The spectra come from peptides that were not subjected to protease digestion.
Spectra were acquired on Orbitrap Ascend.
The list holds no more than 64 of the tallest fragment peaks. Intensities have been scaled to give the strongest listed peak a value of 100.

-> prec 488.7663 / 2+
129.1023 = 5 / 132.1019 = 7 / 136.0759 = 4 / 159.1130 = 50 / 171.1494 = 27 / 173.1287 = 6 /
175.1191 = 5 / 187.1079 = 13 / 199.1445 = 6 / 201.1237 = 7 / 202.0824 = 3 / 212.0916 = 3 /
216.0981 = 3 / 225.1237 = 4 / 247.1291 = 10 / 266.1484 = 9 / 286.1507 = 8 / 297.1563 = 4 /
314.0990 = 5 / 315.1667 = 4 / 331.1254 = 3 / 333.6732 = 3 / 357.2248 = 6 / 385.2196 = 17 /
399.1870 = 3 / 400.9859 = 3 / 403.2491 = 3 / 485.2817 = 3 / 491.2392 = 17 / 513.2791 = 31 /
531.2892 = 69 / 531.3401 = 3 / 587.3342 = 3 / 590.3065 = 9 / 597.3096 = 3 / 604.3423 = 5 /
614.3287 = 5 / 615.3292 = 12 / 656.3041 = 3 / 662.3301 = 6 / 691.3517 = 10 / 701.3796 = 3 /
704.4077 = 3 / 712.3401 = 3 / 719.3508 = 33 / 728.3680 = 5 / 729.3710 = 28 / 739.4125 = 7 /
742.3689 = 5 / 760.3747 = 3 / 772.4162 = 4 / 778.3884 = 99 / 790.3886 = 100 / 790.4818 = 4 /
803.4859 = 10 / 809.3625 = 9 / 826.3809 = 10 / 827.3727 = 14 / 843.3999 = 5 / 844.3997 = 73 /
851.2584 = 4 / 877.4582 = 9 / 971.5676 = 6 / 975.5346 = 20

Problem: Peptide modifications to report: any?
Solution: Nope.

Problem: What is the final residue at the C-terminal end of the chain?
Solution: R (arginine).

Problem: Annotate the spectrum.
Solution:
175.1191 y1
491.2392 y4
590.3065 y5
691.3517 y6
778.3884 y7
877.4582 y8
199.1445 b2
286.1507 y2-NH3
760.3747 y7-H2O
171.1494 a2

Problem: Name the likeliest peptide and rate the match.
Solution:
* VVSTVGMQR (prob. 99%)
Likely also present: REVQTNDL (2+, m/z 487.75): y1 132.1019, y2 247.1291, b3 385.2196, b4 513.2791, b5 614.3287, b6 728.3680, b7 843.3999